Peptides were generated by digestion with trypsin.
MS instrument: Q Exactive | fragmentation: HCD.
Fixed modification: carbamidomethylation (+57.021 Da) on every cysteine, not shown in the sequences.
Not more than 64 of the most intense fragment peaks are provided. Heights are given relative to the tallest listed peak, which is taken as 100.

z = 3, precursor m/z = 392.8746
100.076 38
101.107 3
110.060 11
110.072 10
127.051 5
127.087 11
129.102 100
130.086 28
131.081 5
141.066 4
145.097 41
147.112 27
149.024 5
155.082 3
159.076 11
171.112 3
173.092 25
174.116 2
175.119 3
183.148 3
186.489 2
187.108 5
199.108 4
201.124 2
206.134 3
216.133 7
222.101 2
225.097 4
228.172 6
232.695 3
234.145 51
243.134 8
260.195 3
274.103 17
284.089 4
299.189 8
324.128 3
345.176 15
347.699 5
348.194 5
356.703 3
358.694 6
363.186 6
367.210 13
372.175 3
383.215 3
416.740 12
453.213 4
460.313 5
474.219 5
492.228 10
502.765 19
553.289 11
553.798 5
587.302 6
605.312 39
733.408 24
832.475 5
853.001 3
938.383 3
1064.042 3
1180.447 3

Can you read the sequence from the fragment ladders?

The neutral mass calculated from the precursor m/z 392.8746 and charge 3+ is 1175.602 Da.

y-ion ladder, read starting at the C-terminus, from H2O plus a proton (19.018):
y1 147.112: +128.094 = K
y2 234.145: +87.033 = S
y3 363.186: +129.041 = E
y4 492.228: +129.042 = E
y5 605.312: +113.084 = L/I
y6 733.408: +128.096 = K
y7 832.475: +99.067 = V
Intact peptide (MH+) less the final y ion: 344.13 = a stretch that the mass alone does not identify

Partial sequence: [gap 344.13]VKLEESK. Read L as L or I.

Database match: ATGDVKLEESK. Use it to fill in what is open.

Gap 344.13 -> ATGD (344.133)
The whole peptide comes to 1175.603 Da, against 1175.602 measured.

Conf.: 99%
Peak identities: 147.11 (y_1) | 234.15 (y_2) | 363.19 (y_3) | 492.23 (y_4) | 605.31 (y_5) | 733.41 (y_6) | 367.21 (y_6(2+)) | 832.48 (y_7) | 416.74 (y_7(2+)) | 502.77 (y_9(2+)) | 553.29 (y_10(2+)) | 173.09 (b_2) | 129.10 (y_1-H2O) | 130.09 (y_1-NH3) | 216.13 (y_2-H2O) | 345.18 (y_3-H2O) | 474.22 (y_4-H2O) | 587.30 (y_5-H2O) | 358.69 (y_6-NH3(2+)) | 155.08 (b_2-H2O) | 145.10 (a_2) | 131.08 (internal-TG-CO) | 141.07 (internal-TG-H2O) | 159.08 (internal-TG) | 228.17 (internal-VK) | 243.13 (internal-LE) | 274.10 (internal-TGD) | 372.18 (internal-LEE) | 101.11 (imm K)